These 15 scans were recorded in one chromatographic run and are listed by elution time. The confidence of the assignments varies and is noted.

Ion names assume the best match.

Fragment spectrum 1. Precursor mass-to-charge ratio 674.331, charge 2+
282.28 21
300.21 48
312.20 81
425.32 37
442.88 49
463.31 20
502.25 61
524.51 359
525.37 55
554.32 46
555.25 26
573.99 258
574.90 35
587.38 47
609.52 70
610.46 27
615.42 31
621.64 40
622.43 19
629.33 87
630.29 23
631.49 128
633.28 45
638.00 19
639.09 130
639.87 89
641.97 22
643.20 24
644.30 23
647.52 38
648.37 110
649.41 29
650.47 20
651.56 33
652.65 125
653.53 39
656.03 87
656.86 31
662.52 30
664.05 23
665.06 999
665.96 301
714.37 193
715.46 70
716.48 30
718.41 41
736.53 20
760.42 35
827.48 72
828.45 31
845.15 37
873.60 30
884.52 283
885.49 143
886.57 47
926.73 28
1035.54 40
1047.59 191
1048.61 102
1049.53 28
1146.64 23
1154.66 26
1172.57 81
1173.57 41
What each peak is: 312.20 = y2 | 425.32 = y3 | 554.32 = y4 | 714.37 = y5 | 827.48 = y6 | 884.52 = y7 | 442.88 = y7++ | 1047.59 = y8 | 524.51 = y8++ | 1146.64 = y9 | 573.99 = y9++ | 300.21 = b3 | 463.31 = b4 | 633.28 = b6 | 1035.54 = b9 | 1172.57 = b10 | 282.28 = b3-H2O | 502.25 = b5-H2O | 615.42 = b6-H2O | 1154.66 = b10-H2O | 665.06 = p-H2O++ | 715.46 = y5 isotope | 828.45 = y6 isotope | 885.49 = y7 isotope | 1048.61 = y8 isotope | 1173.57 = b10 isotope
Peptide matches: {"EAVYGLC[+57.0215]ELHR at M+1": "confident, 99%"}
Share of listed intensity explained: 62%
Organism: Eubacterium limosum

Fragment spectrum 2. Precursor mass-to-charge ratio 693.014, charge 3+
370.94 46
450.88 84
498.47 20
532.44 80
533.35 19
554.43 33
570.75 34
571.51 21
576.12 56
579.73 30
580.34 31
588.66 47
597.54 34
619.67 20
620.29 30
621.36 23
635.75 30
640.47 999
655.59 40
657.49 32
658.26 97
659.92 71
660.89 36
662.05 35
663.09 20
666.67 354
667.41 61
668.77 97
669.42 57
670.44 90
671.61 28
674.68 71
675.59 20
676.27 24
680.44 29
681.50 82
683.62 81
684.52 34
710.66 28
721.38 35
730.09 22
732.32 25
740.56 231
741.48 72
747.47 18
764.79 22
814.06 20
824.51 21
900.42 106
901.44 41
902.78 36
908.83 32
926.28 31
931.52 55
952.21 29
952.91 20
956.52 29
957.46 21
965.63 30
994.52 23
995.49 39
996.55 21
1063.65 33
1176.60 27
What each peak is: 740.56 = y7 | 900.42 = y8 | 450.88 = y8++ | 1063.65 = y9 | 532.44 = y9++ | 824.51 = y14++ | 1176.60 = b10 | 668.77 = b11++ | 741.48 = y7 isotope | 901.44 = y8 isotope
Peptide matches: {"EIADHFNVSYC[+57.0215]PAQIALK at M+1": "fairly confident, 90%"}
Share of listed intensity explained: 19%

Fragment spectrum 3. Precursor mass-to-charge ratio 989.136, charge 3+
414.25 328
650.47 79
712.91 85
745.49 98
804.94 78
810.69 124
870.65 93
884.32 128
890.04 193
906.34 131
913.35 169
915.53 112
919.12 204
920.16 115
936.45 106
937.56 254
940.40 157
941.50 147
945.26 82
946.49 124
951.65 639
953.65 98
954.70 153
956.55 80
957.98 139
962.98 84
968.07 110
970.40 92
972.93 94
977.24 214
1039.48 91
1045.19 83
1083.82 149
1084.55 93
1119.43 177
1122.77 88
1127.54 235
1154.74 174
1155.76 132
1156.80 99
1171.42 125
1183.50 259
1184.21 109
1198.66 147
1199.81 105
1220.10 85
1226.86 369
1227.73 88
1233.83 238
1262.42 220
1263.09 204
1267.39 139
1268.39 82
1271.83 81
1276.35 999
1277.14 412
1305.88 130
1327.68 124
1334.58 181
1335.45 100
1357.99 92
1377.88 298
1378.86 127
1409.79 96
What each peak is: 414.25 = y4 | 650.47 = y6 | 1127.54 = y9 | 1198.66 = y10 | 1327.68 = y11 | 915.53 = y15++ | 1083.82 = y18++ | 1119.43 = y19++ | 1154.74 = y20++ | 1183.50 = y21++ | 1233.83 = y22++ | 1262.42 = y23++ | 1305.88 = y24++ | 1334.58 = y25++ | 890.04 = y25+++ | 1377.88 = y26++ | 1226.86 = b23++ | 1276.35 = b24++ | 1409.79 = b27++ | 940.40 = b27+++ | 1199.81 = y10 isotope
Peptide matches: {"LPSGSGTGAAAQHC[+57.0215]QTLEAWMC[+57.0215]HVPGLK at M+1": "leaning, 65%", "LPSGSGTGAAAQ[+0.9840]HC[+57.0215]QTLEAWMC[+57.0215]HVPGLK": "doubtful, 25%", "LPSGSGTGAAAQHC[+57.0215]Q[+0.9840]TLEAWMC[+57.0215]HVPGLK": "doubtful, 10%"}
A deamidated peptide is hard to tell from a heavier isotope of the unmodified one.

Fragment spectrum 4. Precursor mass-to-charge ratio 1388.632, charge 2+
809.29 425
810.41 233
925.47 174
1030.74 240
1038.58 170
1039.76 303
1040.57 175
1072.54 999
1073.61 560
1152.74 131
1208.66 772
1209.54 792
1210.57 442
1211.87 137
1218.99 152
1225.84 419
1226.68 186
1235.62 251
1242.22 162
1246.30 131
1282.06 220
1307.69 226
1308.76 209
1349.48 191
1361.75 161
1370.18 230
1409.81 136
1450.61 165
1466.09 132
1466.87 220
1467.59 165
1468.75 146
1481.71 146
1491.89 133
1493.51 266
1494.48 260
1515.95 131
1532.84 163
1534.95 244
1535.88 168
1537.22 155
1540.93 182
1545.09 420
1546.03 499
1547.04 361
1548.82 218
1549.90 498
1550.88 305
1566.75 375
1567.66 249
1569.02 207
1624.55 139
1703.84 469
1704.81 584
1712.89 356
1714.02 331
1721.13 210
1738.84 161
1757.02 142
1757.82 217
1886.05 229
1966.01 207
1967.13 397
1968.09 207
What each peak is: 809.29 = y7 | 1039.76 = y9 | 1152.74 = y10 | 1209.54 = y11 | 1409.81 = y13 | 1540.93 = y14 | 1757.02 = y16 | 1886.05 = y17 | 1282.06 = y24++ | 1235.62 = b12 | 1467.59 = b14 | 1566.75 = b15 | 1967.13 = b19 | 1738.84 = y16-H2O | 1349.48 = b13-NH3 | 1450.61 = b14-NH3 | 1548.82 = b15-H2O | 810.41 = y7 isotope | 1040.57 = y9 isotope | 1210.57 = y11 isotope | 1468.75 = b14 isotope | 1567.66 = b15 isotope | 1968.09 = b19 isotope
Peptide matches: {"VLGGNSNTFETDMTVGIN[+0.9840]DPAYMAEK at M+1": "fairly confident, 85%"}
Share of listed intensity explained: 34%

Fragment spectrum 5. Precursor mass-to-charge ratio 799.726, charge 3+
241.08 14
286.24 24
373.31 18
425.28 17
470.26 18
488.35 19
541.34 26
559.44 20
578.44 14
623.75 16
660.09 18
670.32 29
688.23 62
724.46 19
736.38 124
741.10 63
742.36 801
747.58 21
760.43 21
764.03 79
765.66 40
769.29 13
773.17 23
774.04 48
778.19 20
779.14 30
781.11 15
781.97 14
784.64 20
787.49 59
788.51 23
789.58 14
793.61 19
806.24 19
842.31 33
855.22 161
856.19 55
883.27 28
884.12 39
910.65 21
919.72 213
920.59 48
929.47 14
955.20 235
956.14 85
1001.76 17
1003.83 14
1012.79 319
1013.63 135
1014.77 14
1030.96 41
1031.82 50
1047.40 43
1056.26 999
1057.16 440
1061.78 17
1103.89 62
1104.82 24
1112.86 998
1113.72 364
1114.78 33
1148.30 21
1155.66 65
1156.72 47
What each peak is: 741.10 = y12++ | 855.22 = y14++ | 919.72 = y15++ | 955.20 = y16++ | 1012.79 = y17++ | 1056.26 = y18++ | 1112.86 = y19++ | 742.36 = y19+++ | 1148.30 = y20++ | 286.24 = b3 | 688.23 = b7 | 787.49 = b8 | 541.34 = b6-H2O | 670.32 = b7-H2O | 736.38 = y19-H2O+++ or y19-NH3+++ | 788.51 = b8 isotope
Peptide matches: {"TALSDAEVEYAEQAGHLWHIR at M+1": "confident, 99%"}
Share of listed intensity explained: 65%
Organism: Eubacterium limosum

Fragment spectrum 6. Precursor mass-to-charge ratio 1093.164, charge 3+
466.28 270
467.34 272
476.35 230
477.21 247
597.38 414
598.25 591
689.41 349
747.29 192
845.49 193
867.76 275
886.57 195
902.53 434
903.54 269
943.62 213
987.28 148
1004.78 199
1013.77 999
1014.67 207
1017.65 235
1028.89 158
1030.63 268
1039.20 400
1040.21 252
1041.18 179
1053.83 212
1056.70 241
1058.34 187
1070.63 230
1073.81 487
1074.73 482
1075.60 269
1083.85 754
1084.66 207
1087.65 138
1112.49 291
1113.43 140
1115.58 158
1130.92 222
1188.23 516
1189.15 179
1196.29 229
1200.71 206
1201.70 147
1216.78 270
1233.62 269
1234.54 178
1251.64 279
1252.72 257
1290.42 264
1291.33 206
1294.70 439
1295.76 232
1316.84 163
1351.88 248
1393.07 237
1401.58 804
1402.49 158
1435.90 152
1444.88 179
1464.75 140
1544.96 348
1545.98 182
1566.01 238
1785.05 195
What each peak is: 476.35 = y5 | 689.41 = y7 | 845.49 = y9 | 902.53 = y10 | 1030.63 = y11 | 1087.65 = y12 | 1200.71 = y13 | 1464.75 = y15 | 1013.77 = y20++ | 1130.92 = y22++ | 1196.29 = y23++ | 886.57 = b8 | 1017.65 = b9 | 1251.64 = b11 | 1039.20 = b18++ | 1188.23 = b21++ | 1216.78 = b22++ | 1294.70 = b24++ | 1351.88 = b25++ | 1401.58 = b26++ | 1444.88 = b27++ | 1566.01 = b30++ | 1070.63 = y12-NH3 | 1004.78 = y20-H2O++ | 1233.62 = b11-H2O | 1435.90 = b27-H2O++ | 903.54 = y10 isotope | 1201.70 = y13 isotope | 1234.54 = b11-H2O isotope
Peptide matches: {"AAC[+57.0215]AHDFIMSFPEGYDTYLGQGGVNVSGGQK at M+1": "confident, 99%"}
Share of listed intensity explained: 48%

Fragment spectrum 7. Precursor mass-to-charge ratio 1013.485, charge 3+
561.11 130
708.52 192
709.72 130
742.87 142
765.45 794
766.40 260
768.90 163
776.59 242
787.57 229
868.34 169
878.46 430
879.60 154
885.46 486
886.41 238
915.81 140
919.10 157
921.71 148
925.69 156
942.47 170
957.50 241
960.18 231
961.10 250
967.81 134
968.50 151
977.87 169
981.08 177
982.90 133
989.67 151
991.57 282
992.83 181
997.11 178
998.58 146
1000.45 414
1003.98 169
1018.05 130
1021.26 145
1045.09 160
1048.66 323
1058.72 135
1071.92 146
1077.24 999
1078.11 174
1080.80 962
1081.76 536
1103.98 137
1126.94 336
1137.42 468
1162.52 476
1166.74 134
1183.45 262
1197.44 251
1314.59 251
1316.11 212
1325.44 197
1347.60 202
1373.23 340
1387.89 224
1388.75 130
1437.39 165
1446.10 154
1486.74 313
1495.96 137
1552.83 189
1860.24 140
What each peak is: 708.52 = y6 | 765.45 = y7 | 878.46 = y8 | 991.57 = y9 | 776.59 = y14++ | 1048.66 = y20++ | 1077.24 = y21++ | 1126.94 = y22++ | 1162.52 = y23++ | 1347.60 = y27++ | 885.46 = b9 | 942.47 = b10 | 1486.74 = b16 | 787.57 = b17++ | 960.18 = b20++ | 1080.80 = b22++ | 1137.42 = b23++ | 1316.11 = b27++ | 1446.10 = b29++ | 1437.39 = b29-H2O++ | 766.40 = y7 isotope | 879.60 = y8 isotope | 886.41 = b9 isotope
Peptide matches: {"IMVDANAAVGDN[+0.9840]GSAVSDETQIIGDEGLFK at M+1": "fairly confident, 85%"}
Share of listed intensity explained: 52%
Organism: Eubacterium limosum

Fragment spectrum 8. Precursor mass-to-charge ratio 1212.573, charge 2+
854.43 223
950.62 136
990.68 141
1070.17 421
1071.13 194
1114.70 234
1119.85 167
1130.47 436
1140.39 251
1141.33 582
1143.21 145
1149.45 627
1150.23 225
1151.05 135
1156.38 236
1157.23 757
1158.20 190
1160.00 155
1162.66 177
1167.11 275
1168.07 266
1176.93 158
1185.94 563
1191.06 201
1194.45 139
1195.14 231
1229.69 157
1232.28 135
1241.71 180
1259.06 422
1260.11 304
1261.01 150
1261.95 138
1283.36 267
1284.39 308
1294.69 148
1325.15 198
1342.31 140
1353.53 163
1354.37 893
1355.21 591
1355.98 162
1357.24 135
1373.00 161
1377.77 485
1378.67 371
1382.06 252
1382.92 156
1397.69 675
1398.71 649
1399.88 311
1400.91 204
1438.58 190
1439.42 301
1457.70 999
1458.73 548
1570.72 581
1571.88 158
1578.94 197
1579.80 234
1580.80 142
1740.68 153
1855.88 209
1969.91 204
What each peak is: 1130.47 = y9 | 1229.69 = y10 | 1457.70 = y12 | 1570.72 = y13 | 1740.68 = y15 | 1855.88 = y16 | 1969.91 = y17 | 1294.69 = b12 | 950.62 = b9-NH3 | 854.43 = b8 or y7 | 1458.73 = y12 isotope | 1571.88 = y13 isotope
Peptide matches: {"NNLINN[+0.9840]GILPMVFENEADYDK": "leaning, 80%"}

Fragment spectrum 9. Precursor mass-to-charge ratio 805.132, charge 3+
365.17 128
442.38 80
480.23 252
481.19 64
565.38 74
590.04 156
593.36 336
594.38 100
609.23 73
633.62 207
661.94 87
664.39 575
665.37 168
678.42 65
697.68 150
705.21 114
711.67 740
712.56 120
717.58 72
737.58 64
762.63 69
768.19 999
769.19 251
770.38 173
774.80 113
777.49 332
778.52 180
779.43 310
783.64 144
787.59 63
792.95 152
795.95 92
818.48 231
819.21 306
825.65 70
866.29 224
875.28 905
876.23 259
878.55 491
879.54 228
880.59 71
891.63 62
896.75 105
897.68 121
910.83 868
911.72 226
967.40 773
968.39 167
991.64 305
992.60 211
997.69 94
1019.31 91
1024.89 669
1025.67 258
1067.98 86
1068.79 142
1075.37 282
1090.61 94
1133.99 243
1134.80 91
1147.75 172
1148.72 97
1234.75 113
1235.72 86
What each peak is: 365.17 = y3 | 480.23 = y4 | 593.36 = y5 | 664.39 = y6 | 777.49 = y7 | 878.55 = y8 | 991.64 = y9 | 1090.61 = y10 | 1147.75 = y11 | 1234.75 = y12 | 442.38 = b4 | 590.04 = b11++ | 633.62 = b12++ | 661.94 = b13++ | 711.67 = b14++ | 768.19 = b15++ | 818.48 = b16++ | 875.28 = b17++ | 910.83 = b18++ | 967.40 = b19++ | 1024.89 = b20++ | 1133.99 = b22++ | 565.38 = y11-H2O++ | 866.29 = b17-H2O++ | 481.19 = y4 isotope | 594.38 = y5 isotope | 665.37 = y6 isotope | 778.52 = y7 isotope | 879.54 = y8 isotope | 992.60 = y9 isotope | 1148.72 = y11 isotope | 1235.72 = y12 isotope
Peptide matches: {"AKEIKPDIIGISGVLTLAIDSMK at M+1": "confident, 99%"}
Share of listed intensity explained: 70%
Organism: Eubacterium limosum

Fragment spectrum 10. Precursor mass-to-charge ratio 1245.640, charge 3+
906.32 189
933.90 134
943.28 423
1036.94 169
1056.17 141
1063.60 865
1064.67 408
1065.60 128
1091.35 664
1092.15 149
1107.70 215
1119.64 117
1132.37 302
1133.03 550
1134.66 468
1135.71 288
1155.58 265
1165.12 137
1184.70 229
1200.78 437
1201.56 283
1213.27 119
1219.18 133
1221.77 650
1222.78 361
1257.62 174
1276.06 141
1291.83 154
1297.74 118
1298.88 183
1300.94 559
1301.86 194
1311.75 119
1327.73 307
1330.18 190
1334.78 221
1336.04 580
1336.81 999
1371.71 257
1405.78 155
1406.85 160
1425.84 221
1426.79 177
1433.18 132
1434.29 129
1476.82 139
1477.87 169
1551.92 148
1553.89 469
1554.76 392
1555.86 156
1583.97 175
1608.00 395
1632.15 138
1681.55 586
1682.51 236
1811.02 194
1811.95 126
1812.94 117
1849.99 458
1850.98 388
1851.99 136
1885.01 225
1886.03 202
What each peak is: 1063.60 = y9 | 1134.66 = y10 | 1221.77 = y11 | 1334.78 = y12 | 1405.78 = y13 | 1476.82 = y14 | 1849.99 = y17 | 1091.35 = y20++ | 1155.58 = y21++ | 1276.06 = y23++ | 1184.70 = b10 | 1297.74 = b11 | 1425.84 = b12 | 943.28 = b16++ | 1257.62 = b22++ | 1300.94 = b23++ | 1336.81 = b24++ | 1551.92 = b28++ | 1327.73 = b24-H2O++ | 1064.67 = y9 isotope | 1135.71 = y10 isotope | 1222.78 = y11 isotope | 1406.85 = y13 isotope | 1426.79 = b12 isotope | 1850.98 = y17 isotope
Peptide matches: {"IKDDTHFDIVLQQ[+0.9840]PYAPFEAALSAPYAVIFPEK": "tentative, 50%", "IKDDTHFDIVLQ[+0.9840]QPYAPFEAALSAPYAVIFPEK": "doubtful, 25%", "IKDDTHFDIVLQQPYAPFEAALSAPYAVIFPEK at M+1": "doubtful, 15%"}

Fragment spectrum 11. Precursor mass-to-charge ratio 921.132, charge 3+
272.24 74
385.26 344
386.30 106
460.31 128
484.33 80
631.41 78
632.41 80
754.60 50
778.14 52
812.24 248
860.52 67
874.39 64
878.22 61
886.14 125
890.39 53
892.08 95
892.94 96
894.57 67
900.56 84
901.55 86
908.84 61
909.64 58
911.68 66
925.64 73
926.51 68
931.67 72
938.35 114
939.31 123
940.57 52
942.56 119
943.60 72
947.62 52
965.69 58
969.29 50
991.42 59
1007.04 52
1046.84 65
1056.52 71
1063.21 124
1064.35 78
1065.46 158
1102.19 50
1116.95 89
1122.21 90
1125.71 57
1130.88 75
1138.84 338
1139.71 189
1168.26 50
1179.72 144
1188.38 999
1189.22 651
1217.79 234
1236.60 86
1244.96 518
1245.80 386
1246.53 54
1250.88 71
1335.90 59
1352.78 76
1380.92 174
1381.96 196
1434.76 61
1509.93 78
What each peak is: 272.24 = y2 | 385.26 = y3 | 484.33 = y4 | 631.41 = y5 | 1063.21 = y20++ | 942.56 = b8 | 1352.78 = b12 | 1065.46 = b20++ | 1138.84 = b21++ | 1188.38 = b22++ | 1244.96 = b23++ | 900.56 = y17-H2O++ | 460.31 = a4 | 386.30 = y3 isotope | 943.60 = b8 isotope
Peptide matches: {"LFNLFGSYPAEIGVSM[+15.9949]EDAAFVLPR at M+2": "fairly confident, 85%"}
Share of listed intensity explained: 39%

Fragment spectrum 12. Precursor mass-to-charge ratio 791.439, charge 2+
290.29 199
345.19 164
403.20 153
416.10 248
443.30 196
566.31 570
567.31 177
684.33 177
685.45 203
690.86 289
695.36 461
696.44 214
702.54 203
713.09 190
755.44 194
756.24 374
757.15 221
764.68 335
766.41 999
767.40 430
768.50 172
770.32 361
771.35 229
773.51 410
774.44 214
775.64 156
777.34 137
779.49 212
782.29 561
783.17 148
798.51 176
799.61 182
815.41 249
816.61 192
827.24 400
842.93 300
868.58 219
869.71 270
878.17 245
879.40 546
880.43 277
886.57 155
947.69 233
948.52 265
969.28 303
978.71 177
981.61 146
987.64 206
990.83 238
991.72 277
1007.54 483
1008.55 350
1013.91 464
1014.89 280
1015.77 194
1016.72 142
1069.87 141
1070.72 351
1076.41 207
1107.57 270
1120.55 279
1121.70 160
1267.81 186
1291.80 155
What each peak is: 290.29 = y2 | 403.20 = y3 | 566.31 = y4 | 695.36 = y5 | 766.41 = y6 | 879.40 = y7 | 1007.54 = y8 | 1120.55 = y9 | 1267.81 = y10 | 690.86 = y11++ | 702.54 = b6 | 815.41 = b7 | 886.57 = b8 | 1291.80 = b11 | 443.30 = b4-H2O | 684.33 = b6-H2O | 685.45 = b6-NH3 | 798.51 = b7-NH3 | 868.58 = b8-H2O | 987.64 = a9 | 782.29 = p-H2O++ | 567.31 = y4 isotope | 696.44 = y5 isotope | 767.40 = y6 isotope | 880.43 = y7 isotope | 1008.55 = y8 isotope | 1121.70 = y9 isotope
Peptide matches: {"LSLFLQIAEYLDR at M+1": "confident, 99%"}
Share of listed intensity explained: 48%

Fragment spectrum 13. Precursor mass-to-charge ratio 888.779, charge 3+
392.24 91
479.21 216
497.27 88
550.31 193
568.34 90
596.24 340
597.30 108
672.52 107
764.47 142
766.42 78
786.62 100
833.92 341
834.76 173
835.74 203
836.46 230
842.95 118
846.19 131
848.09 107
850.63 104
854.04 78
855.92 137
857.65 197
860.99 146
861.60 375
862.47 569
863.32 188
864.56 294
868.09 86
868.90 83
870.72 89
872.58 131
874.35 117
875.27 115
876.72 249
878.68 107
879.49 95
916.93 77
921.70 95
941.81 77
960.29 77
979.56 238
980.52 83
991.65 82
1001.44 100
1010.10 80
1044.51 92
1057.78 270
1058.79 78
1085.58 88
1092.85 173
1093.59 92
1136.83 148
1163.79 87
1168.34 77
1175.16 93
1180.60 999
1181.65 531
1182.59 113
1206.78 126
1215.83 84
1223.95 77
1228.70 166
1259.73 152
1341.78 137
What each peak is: 392.24 = y4 | 479.21 = y5 | 550.31 = y6 | 764.47 = y8 | 979.56 = y10 | 1168.34 = y23++ | 672.52 = b6 | 1228.70 = b12 | 1341.78 = b13 | 786.62 = b15++ | 842.95 = b16++ | 1057.78 = b20++ | 1136.83 = b22++ | 833.92 = b16-H2O++ | 941.81 = b18-H2O++ | 1206.78 = b24-H2O++ | 1215.83 = b24++ or y24-H2O++ | 980.52 = y10 isotope
Peptide matches: {"TNITEIDELAGAIETLSQDVASSASK at M+1": "fairly confident, 90%"}
Share of listed intensity explained: 26%

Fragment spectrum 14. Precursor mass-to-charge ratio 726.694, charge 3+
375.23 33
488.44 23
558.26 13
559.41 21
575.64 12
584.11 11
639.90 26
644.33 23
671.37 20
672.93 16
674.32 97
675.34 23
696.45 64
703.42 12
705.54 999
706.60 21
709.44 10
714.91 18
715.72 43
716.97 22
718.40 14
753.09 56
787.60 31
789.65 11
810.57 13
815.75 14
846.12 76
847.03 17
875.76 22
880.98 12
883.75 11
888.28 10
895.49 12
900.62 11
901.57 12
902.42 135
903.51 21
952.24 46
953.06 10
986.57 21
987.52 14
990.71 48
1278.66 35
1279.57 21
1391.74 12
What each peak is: 375.23 = y3 | 488.44 = y4 | 559.41 = y5 | 674.32 = y6 | 787.60 = y7 | 875.76 = y15++ | 558.26 = b5 | 671.37 = b6 | 986.57 = b9 | 1278.66 = b11 | 639.90 = b11++ | 1391.74 = b12 | 696.45 = b12++ | 753.09 = b13++ | 846.12 = b15++ | 902.42 = b16++ | 952.24 = b17++ | 675.34 = y6 isotope | 987.52 = b9 isotope | 1279.57 = b11 isotope
Peptide matches: {"PSEDEISDIYELIDAIVEK": "fairly confident, 90%"}
Share of listed intensity explained: 36%

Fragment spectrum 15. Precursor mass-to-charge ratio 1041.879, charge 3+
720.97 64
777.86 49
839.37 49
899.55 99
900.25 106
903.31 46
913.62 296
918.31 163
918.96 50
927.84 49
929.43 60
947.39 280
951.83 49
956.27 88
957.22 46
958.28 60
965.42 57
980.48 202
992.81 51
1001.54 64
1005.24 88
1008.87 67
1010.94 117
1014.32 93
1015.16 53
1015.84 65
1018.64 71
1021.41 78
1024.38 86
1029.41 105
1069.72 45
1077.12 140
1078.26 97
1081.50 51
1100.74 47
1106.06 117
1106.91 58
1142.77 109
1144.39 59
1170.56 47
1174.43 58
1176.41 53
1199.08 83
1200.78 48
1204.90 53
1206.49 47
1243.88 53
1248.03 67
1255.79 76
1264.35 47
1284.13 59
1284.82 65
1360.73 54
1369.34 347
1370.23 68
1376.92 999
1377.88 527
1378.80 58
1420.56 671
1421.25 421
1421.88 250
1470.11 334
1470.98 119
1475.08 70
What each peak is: 913.62 = y8 | 1284.82 = y11 | 899.55 = y15++ | 956.27 = y16++ | 1077.12 = y18++ | 1142.77 = y19++ | 1199.08 = y20++ | 1376.92 = y23++ | 918.31 = y23+++ | 1420.56 = y24++ | 1470.11 = y25++ | 980.48 = y25+++ | 839.37 = b8 | 1106.06 = b19++ | 1081.50 = b10-H2O
Peptide matches: {"ALVSPEEIMEIIDEIREELPTELVQAR at M+1": "fairly confident, 85%"}
Share of listed intensity explained: 43%
Organism: Eubacterium limosum

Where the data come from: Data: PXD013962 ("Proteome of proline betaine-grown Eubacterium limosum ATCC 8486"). Source species: Eubacterium limosum. Recorded for this sample: strain: ATCC 8486; material: cells; medium: defined medium with 50 mM proline betaine; treatment: growth substrate proline betaine. Digestion was done with trypsin. Instrument: Orbitrap Fusion. Fragment masses are of low resolution, good to about 0.5 m/z.